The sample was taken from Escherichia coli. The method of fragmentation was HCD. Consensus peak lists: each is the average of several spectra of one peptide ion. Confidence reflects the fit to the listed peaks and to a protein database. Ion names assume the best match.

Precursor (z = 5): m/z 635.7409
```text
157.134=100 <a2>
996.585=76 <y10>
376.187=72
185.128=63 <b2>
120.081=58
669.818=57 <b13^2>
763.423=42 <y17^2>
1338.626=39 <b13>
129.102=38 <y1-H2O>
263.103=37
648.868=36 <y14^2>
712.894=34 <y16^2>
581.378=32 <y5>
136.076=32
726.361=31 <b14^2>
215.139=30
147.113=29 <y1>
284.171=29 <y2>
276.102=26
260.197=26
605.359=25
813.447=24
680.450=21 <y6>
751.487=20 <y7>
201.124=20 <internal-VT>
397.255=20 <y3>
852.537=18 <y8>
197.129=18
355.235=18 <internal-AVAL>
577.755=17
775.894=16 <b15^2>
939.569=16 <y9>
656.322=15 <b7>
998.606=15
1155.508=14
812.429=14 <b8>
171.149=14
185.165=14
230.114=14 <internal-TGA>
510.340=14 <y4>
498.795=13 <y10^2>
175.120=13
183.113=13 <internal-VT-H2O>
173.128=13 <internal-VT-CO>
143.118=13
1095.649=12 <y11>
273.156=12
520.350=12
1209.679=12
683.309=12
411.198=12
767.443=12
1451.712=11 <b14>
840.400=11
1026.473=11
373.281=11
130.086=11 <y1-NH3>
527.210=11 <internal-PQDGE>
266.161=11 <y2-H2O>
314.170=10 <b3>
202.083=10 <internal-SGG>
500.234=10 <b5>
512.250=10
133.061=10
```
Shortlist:
1. ALEDAGVRPQDGEIVVTGASGGVGSTAVALLHK (prob. 0.99)
PTMs: none
Calculated mass: 3173.6681 Da
Cleavages seen: 22 of 32
Organism: Escherichia coli